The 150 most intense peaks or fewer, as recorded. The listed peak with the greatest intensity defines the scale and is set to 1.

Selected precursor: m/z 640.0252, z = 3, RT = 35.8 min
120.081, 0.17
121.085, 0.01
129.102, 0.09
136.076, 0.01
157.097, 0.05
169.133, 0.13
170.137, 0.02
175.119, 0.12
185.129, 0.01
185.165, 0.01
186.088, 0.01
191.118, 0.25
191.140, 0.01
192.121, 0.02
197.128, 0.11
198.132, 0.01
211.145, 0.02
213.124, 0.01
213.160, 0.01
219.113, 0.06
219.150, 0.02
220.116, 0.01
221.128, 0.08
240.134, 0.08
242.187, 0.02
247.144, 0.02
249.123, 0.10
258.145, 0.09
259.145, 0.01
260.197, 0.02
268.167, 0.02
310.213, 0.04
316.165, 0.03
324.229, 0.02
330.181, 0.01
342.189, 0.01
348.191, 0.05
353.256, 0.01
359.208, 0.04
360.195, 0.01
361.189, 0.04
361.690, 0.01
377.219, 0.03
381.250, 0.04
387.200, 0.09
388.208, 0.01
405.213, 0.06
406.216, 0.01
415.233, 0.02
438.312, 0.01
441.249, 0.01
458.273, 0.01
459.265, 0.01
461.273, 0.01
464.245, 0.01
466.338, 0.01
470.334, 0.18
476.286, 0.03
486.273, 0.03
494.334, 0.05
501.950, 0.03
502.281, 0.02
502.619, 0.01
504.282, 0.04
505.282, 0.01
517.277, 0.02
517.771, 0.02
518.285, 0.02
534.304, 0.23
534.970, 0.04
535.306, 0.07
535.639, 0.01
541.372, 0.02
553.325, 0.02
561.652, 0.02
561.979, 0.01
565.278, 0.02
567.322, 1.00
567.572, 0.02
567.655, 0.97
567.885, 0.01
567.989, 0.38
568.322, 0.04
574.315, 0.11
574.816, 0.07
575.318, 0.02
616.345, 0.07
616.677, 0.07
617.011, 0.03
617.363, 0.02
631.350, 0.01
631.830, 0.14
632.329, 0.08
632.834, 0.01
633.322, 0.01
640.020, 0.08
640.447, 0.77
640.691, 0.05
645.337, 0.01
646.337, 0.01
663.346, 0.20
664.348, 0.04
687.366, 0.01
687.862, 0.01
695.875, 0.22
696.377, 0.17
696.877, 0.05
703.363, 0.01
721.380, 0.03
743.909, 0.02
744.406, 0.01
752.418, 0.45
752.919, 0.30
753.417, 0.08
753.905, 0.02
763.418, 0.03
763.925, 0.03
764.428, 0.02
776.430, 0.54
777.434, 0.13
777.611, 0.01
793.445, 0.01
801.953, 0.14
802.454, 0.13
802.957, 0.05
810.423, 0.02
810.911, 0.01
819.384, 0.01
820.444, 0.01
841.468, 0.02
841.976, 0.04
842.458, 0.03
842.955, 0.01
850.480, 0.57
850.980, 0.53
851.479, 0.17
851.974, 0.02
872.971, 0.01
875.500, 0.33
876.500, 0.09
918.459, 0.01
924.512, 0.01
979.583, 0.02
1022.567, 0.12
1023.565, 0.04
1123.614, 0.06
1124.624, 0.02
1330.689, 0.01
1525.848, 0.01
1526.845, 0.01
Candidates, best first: {"AFPVLKDLVVDRGAFDR": "very strong, 99%"}
PTMs: none | Chemical formula: C88H140N24O24 | Theoretical neutral mass: 1917.0472 Da | Matched intensity: 59% | Backbone bonds with an ion: 11 of 16 | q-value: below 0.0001 | Species: Cellulophaga lytica | Observed mass: 1917.054 Da | Order taken from the database: V9-D11, G13-D16
Fragment assignments:
- 175.119: y1+
- 565.278: y5+
- 721.380: y6+
- 361.189: y6++
- 517.771: y9++
- 574.315: y10++
- 631.830: y11++
- 695.875: y12++
- 752.418: y13++
- 801.953: y14++
- 534.970: y14+++
- 850.480: y15++
- 567.322: y15+++
- 616.345: y16+++
- 219.113: b2+
- 316.165: b3+
- 415.233: b4+
- 703.363: y6-H2O+
- 687.366: y12-NH3++
- 743.909: y13-NH3++
- 793.445: y14-NH3++
- 841.468: y15-H2O++
- 377.219: b7-H2O++
- 191.118: a2+
- 640.020: parent+++
- 310.213: internal PVL
- 120.081: immonium F
- 121.085: immonium F M+1
- 192.121: a2+ M+1
- 220.116: b2+ M+1
- 361.690: y6++ M+1
- 535.306: y14+++ M+1
- 535.639: y14+++ M+2
- 567.655: y15+++ M+1
- 567.989: y15+++ M+2
- 568.322: y15+++ M+3
- 574.816: y10++ M+1
- 575.318: y10++ M+2
- 616.677: y16+++ M+1
- 617.011: y16+++ M+2
- 632.329: y11++ M+1
- 632.834: y11++ M+2
- 687.862: y12-NH3++ M+1
- 696.377: y12++ M+1
- 696.877: y12++ M+2
- 744.406: y13-NH3++ M+1
- 752.919: y13++ M+1
- 753.417: y13++ M+2
- 802.454: y14++ M+1
- 802.957: y14++ M+2
- 850.980: y15++ M+1
- 851.479: y15++ M+2
- 851.974: y15++ M+3

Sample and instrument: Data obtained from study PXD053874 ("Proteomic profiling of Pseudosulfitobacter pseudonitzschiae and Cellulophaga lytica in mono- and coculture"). The study covers Cellulophaga lytica and Pseudosulfitobacter pseudonitzschiae. Sample details: material: cells from agar colonies; medium: RMAR agar (1.2% agar). Proteins were cut into peptides with trypsin. Peptides were fragmented with HCD and the spectra were recorded on Orbitrap Exploris 480.